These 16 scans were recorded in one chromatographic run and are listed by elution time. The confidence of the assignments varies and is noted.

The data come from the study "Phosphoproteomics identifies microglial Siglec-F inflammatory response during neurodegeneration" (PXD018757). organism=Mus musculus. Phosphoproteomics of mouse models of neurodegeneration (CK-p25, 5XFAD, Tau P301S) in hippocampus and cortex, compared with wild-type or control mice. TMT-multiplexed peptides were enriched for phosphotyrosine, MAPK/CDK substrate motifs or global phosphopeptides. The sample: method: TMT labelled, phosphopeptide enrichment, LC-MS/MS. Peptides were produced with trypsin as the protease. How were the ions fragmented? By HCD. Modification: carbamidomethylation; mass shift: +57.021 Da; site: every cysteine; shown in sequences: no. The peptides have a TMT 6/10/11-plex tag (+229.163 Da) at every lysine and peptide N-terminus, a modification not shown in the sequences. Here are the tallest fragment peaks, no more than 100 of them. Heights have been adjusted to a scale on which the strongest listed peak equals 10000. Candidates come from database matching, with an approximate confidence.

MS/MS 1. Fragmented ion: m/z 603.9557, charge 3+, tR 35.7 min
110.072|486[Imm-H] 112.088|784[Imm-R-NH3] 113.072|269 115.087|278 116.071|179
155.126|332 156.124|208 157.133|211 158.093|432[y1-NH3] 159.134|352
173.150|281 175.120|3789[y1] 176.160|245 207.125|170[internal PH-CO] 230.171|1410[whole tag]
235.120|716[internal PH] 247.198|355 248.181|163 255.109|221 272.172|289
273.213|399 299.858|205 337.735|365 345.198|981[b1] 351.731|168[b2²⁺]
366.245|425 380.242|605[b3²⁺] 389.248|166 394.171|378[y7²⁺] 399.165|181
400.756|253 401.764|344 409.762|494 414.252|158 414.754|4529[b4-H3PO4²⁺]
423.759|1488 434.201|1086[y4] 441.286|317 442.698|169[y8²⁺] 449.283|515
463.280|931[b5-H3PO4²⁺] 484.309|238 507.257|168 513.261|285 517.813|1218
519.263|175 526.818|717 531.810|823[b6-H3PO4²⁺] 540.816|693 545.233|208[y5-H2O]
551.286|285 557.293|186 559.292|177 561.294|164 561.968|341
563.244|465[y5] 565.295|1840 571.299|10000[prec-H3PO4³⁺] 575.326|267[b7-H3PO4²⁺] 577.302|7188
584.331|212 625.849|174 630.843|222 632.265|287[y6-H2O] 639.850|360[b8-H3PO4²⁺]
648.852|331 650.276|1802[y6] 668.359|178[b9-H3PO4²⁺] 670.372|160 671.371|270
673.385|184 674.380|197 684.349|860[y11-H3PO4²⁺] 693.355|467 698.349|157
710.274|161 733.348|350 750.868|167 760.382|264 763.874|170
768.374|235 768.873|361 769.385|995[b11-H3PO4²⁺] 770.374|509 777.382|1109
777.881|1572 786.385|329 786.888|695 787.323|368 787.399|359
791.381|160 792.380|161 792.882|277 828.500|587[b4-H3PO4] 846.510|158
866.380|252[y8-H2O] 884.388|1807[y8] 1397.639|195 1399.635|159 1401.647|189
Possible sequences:
1. DKGS[Phospho]PHSEGSDR (0.99)
Molecular formula: C65[13C]8H119N20[15N]2O29P; Calculated mass: 1808.8460 Da; Protein: Glutamate receptor ionotropic, NMDA 2A (Grin2a, P35436); Species: Mus musculus; Measured neutral mass: 1808.845 Da

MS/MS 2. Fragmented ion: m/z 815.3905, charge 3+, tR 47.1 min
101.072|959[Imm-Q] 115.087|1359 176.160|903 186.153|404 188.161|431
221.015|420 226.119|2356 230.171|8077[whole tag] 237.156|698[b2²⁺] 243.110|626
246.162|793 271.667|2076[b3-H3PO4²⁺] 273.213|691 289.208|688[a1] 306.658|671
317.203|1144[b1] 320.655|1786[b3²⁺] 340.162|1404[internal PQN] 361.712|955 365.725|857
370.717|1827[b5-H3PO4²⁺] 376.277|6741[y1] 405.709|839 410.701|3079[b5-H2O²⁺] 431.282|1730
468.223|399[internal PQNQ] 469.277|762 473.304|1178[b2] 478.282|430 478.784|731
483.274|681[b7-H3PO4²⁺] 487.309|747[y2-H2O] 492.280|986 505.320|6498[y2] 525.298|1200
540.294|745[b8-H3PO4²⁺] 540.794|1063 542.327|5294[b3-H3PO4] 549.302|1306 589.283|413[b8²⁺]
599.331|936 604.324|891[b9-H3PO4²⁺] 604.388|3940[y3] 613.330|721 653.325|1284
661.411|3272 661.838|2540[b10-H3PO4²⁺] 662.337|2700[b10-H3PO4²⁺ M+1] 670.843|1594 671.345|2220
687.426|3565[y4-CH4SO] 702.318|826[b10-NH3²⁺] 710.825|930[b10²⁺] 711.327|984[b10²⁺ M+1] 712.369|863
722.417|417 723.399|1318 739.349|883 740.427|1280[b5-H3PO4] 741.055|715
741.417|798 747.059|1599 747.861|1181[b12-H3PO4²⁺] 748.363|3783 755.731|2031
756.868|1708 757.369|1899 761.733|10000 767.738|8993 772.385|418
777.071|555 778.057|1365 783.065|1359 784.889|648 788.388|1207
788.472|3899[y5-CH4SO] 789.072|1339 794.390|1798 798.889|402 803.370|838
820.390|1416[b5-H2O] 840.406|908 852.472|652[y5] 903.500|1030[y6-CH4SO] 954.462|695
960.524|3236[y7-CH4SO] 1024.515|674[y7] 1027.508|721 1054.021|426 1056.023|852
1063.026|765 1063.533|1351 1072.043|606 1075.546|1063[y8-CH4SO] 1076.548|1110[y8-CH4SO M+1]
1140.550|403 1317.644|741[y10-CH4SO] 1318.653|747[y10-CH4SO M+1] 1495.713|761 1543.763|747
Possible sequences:
1. SRS[Phospho]PTPQNQDGDTM[Oxidation]VEK (0.99)
Molecular formula: C91[13C]8H165N26[15N]2O39PS; Calculated mass: 2443.1456 Da; Protein: Protein Aster-B (Gramd1b, Q80TI0); Species: Mus musculus; Measured neutral mass: 2443.150 Da

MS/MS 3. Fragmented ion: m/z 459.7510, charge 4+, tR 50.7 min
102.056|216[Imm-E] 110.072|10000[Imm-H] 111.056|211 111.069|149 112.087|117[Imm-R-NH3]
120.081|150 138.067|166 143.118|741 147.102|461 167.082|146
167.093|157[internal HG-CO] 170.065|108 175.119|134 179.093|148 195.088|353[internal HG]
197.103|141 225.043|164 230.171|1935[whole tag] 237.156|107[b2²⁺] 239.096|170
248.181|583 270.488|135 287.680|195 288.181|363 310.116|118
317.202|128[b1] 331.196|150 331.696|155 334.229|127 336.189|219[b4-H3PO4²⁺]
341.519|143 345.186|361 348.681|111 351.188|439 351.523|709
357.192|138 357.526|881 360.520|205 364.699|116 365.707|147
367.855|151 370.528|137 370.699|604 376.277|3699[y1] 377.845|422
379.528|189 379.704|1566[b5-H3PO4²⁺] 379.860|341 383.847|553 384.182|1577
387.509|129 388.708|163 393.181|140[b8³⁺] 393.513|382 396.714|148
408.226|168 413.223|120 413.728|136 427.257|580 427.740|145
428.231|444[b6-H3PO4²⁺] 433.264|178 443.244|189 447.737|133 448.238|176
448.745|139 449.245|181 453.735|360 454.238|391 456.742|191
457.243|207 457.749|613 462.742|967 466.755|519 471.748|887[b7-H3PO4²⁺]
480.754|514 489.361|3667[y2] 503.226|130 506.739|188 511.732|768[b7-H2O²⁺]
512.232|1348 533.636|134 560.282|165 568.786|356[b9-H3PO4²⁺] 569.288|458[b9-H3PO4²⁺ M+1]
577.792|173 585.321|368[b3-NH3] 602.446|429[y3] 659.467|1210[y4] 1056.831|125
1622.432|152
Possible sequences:
1. SRES[Phospho]SPSHGLLK (0.75)
2. SRESS[Phospho]PSHGLLK (0.25)
Protein: Deubiquitinating protein VCPIP1 (Vcpip1, Q8CDG3); Species: Mus musculus; Measured neutral mass: 1834.975 Da

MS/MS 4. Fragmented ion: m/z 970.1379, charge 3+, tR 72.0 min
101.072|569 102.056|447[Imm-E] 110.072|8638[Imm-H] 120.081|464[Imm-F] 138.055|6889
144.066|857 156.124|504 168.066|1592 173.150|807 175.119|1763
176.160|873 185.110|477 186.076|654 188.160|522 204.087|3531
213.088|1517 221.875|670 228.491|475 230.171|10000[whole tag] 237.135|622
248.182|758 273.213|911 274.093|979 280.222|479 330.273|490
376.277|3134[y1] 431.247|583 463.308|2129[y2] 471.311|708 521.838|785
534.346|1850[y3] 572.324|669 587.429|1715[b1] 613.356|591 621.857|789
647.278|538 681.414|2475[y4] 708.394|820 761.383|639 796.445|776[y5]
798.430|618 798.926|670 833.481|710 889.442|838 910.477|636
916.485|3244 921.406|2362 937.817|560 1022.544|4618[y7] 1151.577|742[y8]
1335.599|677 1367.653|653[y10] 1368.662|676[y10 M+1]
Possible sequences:
1. KTS[Phospho]SM[Oxidation]SEVHTDEPEDFASK (0.35)
2. KTSS[Phospho]M[Oxidation]SEVHTDEPEDFASK (0.25)
3. KTSSM[Oxidation]S[Phospho]EVHTDEPEDFASK (0.25)
4. KT[Phospho]SSM[Oxidation]SEVHTDEPEDFASK (0.15)
Protein: Sodium/calcium exchanger 3 (Slc8a3, S4R2P9); Species: Mus musculus; Measured neutral mass: 2907.392 Da

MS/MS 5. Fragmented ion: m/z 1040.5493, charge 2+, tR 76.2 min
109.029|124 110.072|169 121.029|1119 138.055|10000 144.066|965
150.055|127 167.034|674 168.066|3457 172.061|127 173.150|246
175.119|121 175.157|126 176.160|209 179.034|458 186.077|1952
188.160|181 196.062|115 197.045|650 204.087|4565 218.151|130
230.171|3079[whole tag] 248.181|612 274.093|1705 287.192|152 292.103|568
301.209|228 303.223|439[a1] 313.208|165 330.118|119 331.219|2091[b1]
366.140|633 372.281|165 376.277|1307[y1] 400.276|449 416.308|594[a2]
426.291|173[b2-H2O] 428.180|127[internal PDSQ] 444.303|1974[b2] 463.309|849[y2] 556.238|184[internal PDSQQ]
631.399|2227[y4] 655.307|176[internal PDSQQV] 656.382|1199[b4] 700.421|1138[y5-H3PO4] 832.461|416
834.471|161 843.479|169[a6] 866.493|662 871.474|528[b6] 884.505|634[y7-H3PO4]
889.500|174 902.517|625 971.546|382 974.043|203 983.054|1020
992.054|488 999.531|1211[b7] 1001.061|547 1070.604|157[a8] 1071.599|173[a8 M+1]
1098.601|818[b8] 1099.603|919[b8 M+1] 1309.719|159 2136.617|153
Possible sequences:
1. TLPDSQQVPSS[Phospho]PASK (0.95)
2. TLPDSQQVPS[Phospho]SPASK (0.05)
Molecular formula: C81[13C]8H149N20[15N]2O32P; Calculated mass: 2079.0655 Da; Protein: Regulator of G-protein signaling 12 (Rgs12, Q8CGE9); Species: Mus musculus; Measured neutral mass: 2079.084 Da

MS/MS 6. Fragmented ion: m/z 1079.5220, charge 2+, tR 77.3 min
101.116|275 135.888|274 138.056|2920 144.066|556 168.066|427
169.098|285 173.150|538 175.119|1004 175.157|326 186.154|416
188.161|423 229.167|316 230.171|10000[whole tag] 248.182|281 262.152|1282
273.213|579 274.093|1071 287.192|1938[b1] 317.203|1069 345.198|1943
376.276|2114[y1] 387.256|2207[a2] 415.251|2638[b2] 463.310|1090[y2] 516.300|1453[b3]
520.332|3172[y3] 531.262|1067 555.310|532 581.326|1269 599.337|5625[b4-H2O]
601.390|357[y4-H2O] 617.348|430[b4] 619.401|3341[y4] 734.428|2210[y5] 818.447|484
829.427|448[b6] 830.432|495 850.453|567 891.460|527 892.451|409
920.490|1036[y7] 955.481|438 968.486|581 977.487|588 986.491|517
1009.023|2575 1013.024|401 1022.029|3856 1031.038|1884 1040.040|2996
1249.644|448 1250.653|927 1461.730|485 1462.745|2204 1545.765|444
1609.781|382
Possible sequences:
1. GQTTPDT[Phospho]EVADDVGSK (0.55)
2. GQTT[Phospho]PDTEVADDVGSK (0.45)
Protein: Dystrophin-related protein 2 (Drp2, Q05AA6); Species: Mus musculus; Measured neutral mass: 2157.029 Da

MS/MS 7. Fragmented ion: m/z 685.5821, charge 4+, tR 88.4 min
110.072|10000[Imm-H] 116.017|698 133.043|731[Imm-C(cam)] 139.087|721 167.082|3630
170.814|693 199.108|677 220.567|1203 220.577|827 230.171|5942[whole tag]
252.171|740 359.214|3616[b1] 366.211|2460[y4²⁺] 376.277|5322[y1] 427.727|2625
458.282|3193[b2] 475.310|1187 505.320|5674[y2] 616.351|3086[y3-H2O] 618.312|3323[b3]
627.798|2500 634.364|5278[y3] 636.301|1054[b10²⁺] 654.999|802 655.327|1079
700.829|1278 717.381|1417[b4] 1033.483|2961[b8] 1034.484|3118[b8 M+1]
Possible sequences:
1. EVCVSGGDHTQLTDLS[Phospho]PEEK (0.80)
2. EVCVSGGDHTQLT[Phospho]DLSPEEK (0.15)
Protein: A-kinase anchor protein 12 (Akap12, Q9WTQ5); Species: Mus musculus; Measured neutral mass: 2738.299 Da

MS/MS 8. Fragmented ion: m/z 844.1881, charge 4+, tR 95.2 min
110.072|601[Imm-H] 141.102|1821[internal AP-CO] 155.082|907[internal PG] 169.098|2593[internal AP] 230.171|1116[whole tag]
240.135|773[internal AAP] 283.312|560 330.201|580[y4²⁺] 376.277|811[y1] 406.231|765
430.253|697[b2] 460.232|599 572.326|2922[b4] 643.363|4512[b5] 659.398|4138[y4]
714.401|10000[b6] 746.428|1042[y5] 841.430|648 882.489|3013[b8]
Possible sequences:
1. AEAAAAPAVAPGPAQPGHVS[Phospho]PTPATTSPGEK (0.40)
2. AEAAAAPAVAPGPAQPGHVSPT[Phospho]PATTSPGEK (0.30)
3. AEAAAAPAVAPGPAQPGHVSPTPAT[Phospho]TSPGEK (0.10)
4. AEAAAAPAVAPGPAQPGHVSPTPATT[Phospho]SPGEK (0.05)
Protein: Numb-like protein (Numbl, O08919); Species: Mus musculus; Measured neutral mass: 3372.723 Da

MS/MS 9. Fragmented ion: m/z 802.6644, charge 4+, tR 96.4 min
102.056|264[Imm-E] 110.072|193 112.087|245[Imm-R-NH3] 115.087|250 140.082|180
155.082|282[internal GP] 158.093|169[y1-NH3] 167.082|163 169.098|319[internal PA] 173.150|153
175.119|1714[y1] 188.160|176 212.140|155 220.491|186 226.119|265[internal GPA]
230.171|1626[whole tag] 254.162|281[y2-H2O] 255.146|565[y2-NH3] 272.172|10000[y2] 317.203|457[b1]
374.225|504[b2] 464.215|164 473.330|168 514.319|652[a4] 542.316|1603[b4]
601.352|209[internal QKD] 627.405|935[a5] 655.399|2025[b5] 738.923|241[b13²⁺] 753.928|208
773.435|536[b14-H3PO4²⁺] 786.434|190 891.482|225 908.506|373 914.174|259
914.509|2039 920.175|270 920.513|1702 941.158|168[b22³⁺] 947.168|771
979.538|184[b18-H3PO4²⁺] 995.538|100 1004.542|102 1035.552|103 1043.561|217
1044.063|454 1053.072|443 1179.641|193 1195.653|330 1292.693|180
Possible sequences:
1. SGPALPPEGTLARS[Phospho]PSIDS[Phospho]IQKDPR (0.60)
2. SGPALPPEGTLARS[Phospho]PS[Phospho]IDSIQKDPR (0.25)
Measured neutral mass: 3206.628 Da

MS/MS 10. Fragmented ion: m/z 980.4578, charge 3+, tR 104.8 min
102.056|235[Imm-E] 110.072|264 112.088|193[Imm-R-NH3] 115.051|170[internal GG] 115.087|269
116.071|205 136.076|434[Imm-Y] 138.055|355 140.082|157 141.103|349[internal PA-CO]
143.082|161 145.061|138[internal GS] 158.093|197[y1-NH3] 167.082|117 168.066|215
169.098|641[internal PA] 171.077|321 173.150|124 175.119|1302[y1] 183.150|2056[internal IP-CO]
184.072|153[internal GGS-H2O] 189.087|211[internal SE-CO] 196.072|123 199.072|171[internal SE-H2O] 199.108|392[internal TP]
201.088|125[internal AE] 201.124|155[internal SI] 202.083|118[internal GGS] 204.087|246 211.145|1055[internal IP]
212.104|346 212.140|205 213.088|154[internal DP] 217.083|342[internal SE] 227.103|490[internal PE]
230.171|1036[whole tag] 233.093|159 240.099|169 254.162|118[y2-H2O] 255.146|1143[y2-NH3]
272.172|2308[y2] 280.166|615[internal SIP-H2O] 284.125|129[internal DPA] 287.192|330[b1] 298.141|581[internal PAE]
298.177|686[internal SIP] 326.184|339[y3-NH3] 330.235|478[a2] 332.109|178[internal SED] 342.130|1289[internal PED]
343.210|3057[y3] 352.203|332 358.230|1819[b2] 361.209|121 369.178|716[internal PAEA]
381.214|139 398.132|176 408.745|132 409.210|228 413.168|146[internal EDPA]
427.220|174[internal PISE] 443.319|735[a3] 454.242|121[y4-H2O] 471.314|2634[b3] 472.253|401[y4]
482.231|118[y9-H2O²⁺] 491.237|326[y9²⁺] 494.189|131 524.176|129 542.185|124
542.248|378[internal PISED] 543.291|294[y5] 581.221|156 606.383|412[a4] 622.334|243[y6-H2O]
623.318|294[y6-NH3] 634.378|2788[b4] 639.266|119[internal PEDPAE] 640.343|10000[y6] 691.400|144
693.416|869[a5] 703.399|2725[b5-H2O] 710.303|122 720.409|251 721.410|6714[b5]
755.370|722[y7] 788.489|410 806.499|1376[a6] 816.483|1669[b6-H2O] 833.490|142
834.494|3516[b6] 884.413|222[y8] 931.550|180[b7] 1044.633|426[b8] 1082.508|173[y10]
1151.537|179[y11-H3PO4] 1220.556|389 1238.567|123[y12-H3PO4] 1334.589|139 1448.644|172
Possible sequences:
1. GAIYSIPISEDGGGGSS[Phospho]TPEDPAEAPR (0.55)
2. GAIYSIPISEDGGGGS[Phospho]STPEDPAEAPR (0.20)
3. GAIYSIPISEDGGGGSST[Phospho]PEDPAEAPR (0.15)
4. GAIYSIPIS[Phospho]EDGGGGSSTPEDPAEAPR (0.05)
Protein: Brevican core protein (Bcan, Q61361); Species: Mus musculus; Measured neutral mass: 2938.352 Da

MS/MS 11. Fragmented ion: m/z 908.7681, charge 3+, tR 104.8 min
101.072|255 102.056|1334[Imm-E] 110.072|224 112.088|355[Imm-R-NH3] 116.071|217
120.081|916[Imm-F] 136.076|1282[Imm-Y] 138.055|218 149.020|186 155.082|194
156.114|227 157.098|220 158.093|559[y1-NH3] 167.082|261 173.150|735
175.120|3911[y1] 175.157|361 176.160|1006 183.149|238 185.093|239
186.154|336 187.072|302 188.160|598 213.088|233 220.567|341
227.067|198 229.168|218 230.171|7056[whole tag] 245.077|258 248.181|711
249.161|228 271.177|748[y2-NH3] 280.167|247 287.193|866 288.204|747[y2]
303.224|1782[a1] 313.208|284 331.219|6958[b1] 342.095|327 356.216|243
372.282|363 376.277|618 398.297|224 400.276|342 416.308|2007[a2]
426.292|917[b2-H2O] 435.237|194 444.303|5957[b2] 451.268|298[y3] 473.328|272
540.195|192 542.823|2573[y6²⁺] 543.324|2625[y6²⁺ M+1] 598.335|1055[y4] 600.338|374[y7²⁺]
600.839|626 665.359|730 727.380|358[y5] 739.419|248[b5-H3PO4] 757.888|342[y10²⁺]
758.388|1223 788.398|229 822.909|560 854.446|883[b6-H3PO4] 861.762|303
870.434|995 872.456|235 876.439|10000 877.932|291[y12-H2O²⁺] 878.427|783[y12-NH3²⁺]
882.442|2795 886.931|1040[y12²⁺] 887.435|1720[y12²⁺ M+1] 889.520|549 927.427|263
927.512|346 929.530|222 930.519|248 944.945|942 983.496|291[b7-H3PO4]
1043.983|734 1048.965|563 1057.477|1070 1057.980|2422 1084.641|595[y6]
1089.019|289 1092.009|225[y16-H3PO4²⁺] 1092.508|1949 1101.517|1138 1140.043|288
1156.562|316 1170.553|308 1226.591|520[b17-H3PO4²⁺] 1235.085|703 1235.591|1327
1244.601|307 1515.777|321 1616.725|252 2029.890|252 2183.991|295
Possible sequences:
1. TLPS[Phospho]EDEEGEEDKEFYLR (0.99)
Molecular formula: C110[13C]8H181N24[15N]2O45P; Calculated mass: 2723.2621 Da; Protein: Nesprin-1 (Syne1, Q6ZWR6); Species: Mus musculus; Measured neutral mass: 2723.282 Da

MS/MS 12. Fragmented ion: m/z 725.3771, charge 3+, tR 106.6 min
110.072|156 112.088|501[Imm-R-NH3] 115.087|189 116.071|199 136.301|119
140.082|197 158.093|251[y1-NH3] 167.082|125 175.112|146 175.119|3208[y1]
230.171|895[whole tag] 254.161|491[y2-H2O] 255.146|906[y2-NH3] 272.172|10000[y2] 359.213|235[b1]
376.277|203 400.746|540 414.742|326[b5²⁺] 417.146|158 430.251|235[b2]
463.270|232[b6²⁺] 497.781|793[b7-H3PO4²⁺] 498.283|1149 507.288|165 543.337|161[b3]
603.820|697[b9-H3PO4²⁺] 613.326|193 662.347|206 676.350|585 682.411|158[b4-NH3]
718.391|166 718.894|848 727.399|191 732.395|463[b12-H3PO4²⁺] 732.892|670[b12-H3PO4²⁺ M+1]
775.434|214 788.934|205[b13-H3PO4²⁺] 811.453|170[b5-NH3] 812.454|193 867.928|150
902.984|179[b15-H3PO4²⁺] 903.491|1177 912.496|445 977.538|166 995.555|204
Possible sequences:
1. EAIREPS[Phospho]PDGSLILDPR (0.99)
Molecular formula: C88[13C]4H154N24[15N]O33P; Calculated mass: 2173.0983 Da; Protein: Family with sequence similarity 149, member B (Fam149b, A0A2C9F2B4); Species: Mus musculus; Measured neutral mass: 2173.109 Da

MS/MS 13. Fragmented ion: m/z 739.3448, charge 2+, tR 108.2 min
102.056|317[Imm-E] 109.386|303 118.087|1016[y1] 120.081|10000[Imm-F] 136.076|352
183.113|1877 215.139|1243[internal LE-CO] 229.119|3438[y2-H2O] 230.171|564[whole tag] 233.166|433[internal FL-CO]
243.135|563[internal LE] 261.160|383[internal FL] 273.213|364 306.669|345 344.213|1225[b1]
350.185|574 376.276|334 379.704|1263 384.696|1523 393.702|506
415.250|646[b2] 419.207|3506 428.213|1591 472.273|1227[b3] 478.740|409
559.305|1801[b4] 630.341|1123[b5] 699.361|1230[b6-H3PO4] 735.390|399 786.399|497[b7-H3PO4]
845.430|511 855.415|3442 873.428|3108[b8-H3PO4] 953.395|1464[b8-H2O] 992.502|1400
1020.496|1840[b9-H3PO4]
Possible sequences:
1. NAGSAS[Phospho]SSFLEV (0.95)
Molecular formula: C57[13C]4H98N14[15N]O25P; Calculated mass: 1476.6700 Da; Protein: Calcium-transporting ATPase type 2C member 1 (Atp2c1, Q80XR2); Species: Mus musculus; Measured neutral mass: 1476.675 Da

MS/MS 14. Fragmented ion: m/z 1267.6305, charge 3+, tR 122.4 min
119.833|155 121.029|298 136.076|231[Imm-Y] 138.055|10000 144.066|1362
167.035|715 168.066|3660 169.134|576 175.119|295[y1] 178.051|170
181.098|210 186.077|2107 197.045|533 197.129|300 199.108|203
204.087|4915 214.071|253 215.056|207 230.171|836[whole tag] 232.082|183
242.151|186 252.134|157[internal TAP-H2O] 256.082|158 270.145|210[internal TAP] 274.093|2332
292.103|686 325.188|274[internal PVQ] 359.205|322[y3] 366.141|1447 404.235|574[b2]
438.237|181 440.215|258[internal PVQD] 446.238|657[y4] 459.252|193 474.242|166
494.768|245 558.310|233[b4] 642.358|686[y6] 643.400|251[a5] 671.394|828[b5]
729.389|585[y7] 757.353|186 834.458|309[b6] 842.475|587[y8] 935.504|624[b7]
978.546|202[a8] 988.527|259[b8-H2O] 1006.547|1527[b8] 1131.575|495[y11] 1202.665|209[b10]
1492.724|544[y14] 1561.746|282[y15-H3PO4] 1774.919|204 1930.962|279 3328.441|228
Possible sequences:
1. SSPGLYTAPVQDSLQPTAVS[Phospho]PTYSSDISPVSPSR (0.70)
2. SSPGLYTAPVQDS[Phospho]LQPTAVSPTYSSDISPVSPSR (0.15)
Protein: Synaptopodin (Synpo, Q8CC35); Species: Mus musculus; Measured neutral mass: 3799.870 Da

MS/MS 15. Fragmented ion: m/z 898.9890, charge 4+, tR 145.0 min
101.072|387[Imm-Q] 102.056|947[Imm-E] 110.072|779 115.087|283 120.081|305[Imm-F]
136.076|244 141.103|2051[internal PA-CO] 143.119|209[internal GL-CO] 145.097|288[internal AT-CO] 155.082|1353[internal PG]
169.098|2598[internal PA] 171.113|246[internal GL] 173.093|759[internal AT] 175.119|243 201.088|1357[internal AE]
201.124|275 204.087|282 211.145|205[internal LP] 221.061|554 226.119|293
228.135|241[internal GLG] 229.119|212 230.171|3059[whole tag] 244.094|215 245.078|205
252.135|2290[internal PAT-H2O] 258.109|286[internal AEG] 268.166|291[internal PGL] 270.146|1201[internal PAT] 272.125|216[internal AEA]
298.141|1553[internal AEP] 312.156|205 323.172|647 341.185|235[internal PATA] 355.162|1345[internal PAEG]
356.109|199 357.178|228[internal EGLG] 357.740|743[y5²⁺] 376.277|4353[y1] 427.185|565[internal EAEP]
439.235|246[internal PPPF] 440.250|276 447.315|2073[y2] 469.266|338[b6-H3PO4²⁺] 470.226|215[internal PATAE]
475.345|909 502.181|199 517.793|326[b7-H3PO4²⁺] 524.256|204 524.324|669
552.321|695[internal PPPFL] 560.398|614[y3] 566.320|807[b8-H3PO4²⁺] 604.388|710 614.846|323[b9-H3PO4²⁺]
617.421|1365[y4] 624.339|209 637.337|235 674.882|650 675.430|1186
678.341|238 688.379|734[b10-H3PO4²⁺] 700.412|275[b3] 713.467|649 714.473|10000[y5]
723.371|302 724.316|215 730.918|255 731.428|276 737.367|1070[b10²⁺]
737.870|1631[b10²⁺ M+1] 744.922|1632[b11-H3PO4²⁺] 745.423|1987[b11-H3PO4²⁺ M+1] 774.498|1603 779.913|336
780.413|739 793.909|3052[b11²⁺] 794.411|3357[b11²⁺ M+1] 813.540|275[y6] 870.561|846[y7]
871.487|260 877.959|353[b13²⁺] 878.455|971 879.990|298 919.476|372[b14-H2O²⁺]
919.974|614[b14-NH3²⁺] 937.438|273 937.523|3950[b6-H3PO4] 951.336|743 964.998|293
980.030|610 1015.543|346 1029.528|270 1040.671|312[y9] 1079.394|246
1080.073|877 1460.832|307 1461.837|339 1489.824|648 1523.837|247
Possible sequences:
1. WQRPAS[Phospho]PPPFLPATAEAEPAEGLGVPGLAK (0.99)
Molecular formula: C157[13C]8H257N38[15N]2O47P; Calculated mass: 3591.8897 Da; Protein: Taperin (Tprn, A2AI08); Species: Mus musculus; Measured neutral mass: 3591.927 Da

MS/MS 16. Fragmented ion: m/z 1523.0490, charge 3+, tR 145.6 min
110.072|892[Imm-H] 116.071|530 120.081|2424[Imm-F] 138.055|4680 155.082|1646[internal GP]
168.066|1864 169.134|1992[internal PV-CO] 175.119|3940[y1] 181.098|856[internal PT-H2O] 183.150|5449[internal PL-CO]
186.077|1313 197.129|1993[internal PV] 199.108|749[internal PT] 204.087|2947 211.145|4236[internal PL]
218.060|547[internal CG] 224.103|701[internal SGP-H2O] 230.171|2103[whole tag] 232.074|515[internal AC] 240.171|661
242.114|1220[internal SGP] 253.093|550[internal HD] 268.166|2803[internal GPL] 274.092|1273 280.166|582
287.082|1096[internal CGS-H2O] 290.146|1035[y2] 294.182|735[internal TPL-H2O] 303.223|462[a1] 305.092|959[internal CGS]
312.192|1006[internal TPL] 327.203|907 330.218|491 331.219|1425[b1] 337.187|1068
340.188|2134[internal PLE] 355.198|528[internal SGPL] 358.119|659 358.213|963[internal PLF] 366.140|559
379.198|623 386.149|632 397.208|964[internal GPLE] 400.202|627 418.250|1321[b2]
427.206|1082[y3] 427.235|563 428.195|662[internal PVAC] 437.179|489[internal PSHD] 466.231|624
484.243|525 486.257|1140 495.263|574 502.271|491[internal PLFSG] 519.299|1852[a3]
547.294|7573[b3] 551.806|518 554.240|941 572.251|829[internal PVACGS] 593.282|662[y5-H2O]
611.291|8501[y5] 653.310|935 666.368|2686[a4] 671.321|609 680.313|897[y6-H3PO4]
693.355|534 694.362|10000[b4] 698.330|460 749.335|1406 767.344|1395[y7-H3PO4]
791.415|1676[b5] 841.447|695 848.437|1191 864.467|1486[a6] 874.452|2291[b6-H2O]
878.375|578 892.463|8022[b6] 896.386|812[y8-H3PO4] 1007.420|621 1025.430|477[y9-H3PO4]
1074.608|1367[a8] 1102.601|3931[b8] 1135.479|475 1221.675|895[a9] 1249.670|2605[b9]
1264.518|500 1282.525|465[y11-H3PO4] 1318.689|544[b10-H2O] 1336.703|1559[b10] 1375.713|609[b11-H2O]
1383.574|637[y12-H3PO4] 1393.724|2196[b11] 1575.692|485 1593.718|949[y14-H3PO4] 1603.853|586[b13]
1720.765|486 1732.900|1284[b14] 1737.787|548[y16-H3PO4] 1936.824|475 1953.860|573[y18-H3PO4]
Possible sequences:
1. TSEFPTPLFSGPLEPVACGSVISEGSPLTEQEESS[Phospho]PSHDR (0.90)
2. TSEFPTPLFSGPLEPVACGSVISEGSPLTEQEES[Phospho]SPSHDR (0.10)
Molecular formula: C191[13C]4H302N48[15N]O73PS; Calculated mass: 4566.0988 Da; Protein: SRSF protein kinase 2 (Srpk2, O54781); Species: Mus musculus; Measured neutral mass: 4566.125 Da